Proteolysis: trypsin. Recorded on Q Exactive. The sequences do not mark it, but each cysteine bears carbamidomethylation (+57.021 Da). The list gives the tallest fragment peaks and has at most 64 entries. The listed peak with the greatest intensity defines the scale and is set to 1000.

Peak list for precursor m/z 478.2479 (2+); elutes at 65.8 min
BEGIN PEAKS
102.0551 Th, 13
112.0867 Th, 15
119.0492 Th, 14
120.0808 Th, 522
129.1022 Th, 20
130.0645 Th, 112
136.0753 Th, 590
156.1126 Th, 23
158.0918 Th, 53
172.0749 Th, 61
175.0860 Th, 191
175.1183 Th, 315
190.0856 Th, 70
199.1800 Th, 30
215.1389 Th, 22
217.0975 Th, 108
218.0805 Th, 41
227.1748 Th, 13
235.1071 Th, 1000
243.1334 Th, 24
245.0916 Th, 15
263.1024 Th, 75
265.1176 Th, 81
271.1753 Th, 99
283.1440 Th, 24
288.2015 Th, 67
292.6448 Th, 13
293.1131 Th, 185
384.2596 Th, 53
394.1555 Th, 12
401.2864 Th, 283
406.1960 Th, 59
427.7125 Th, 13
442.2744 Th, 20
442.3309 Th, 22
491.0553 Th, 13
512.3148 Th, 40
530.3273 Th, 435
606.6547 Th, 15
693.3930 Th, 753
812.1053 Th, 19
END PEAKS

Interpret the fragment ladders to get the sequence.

The neutral mass calculated from the precursor m/z 478.2479 and charge 2+ is 954.481 Da.

Stepping through the y ions from the C-terminus, beginning from water plus a proton (19.018):
y1 175.1183: +156.1005 = R
y2 288.2015: +113.0832 = L/I
y3 401.2864: +113.0849 = L/I
y4 530.3273: +129.0409 = E
y5 693.3930: +163.0657 = Y
Remaining mass between the last y ion and MH+: 262.10 = perhaps D + F, or M + M (order unknown)

Together the steps give [262.10 Da]YELLR, with each open stretch written as its mass. Mass does not tell L from I, so L stands for either.

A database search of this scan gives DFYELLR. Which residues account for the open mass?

262.10 = DF (calculated 262.095)
Calculated mass 954.481 Da; observed 954.481 Da.

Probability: 0.99
Peak labels: y1 +R (175.1183); y2 +L (288.2015); y3 +L (401.2864); y4 +E (530.3273); y5 +Y (693.3930); b2 +DF (263.1024); y1-NH3 (158.0918); y2-NH3 (271.1753); y3-NH3 (384.2596); y4-H2O (512.3148); b2-H2O (245.0916); a2 (235.1071); int(LL-CO) (199.1800); int(EL-CO) (215.1389); int(LL) (227.1748); int(EL) (243.1334); int(YE-CO) (265.1176); int(YE) (293.1131); int(YEL) (406.1960); Imm-E (102.0551); Imm-R-NH3 (112.0867); Imm-F (120.0808); Imm-Y (136.0753)